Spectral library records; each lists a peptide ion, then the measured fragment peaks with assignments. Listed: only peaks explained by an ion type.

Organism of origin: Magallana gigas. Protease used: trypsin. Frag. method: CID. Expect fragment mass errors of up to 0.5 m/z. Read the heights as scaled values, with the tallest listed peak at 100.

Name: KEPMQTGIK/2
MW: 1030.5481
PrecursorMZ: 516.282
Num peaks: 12
240.1 18 b2-H2O
258.1 6 b2
387.6 5 y7²⁺
418.4 2 y4
546.3 3 y5
677.5 3 y6
756.5 2 y7-H2O
774.5 100 y7
775.5 18 y7 isotope
885.4 12 b8
903.5 28 y8
904.5 7 y8 isotope
Probability correct: 99%